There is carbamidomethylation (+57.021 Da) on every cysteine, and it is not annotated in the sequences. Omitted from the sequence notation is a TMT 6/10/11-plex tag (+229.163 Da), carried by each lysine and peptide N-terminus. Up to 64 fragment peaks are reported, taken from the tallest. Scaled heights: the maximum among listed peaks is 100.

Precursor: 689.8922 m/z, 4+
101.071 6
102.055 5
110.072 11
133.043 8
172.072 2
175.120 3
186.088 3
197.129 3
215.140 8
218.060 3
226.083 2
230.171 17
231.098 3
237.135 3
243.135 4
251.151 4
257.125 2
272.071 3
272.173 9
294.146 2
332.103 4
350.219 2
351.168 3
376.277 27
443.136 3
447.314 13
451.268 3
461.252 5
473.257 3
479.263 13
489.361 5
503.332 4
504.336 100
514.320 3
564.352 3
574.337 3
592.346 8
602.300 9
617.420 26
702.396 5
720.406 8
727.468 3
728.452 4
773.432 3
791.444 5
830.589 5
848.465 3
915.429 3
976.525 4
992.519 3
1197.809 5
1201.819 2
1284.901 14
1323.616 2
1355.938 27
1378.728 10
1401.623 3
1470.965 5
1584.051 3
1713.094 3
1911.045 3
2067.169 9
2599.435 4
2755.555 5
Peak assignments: 376.277 is y1+, 830.589 is y3+, 1284.901 is y5+, 1355.938 is y6+, 1470.965 is y7+, 1584.051 is y8+, 1713.094 is y9+, 473.257 is b2+, 602.300 is b3+, 915.429 is b6+, 1401.623 is b10+, 727.468 is y7-NH3++, 102.055 is E immonium, 230.171 is intact tag
Plausible peptides:
* NEEPSEEEIDAPKPKK (confidence 0.99)
Modified residues: only the fixed ones
Formula: C110[13C]16H206N24[15N]4O39
Precursor mass error: -0.7 ppm
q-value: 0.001
Protein match: Nucleolar RNA helicase 2 (DDX21, Q9NR30)
Residues: 117-132
Order taken from the database: N1-E2, P4-E6, P12-K13, P14-K15

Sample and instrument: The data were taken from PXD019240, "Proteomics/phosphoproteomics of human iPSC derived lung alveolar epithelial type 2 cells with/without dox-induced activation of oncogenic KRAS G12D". The origin of the sample is Homo sapiens. Recorded for this sample: strain: iPSC line with NKX2-1 GFP and SFTPC tdTomato reporters; material: iPSC-derived alveolar epithelial type 2 cells; genotype: doxycycline-inducible KRAS G12D in AAVS1; extract: whole proteome; tmt mix: doxycycline vs vehicle. Enzyme used for proteolysis: trypsin. The measurements were made on Q Exactive HF-X. The peak lists were processed by MaxQuant, which moves fragments of known charge to their 1+ m/z.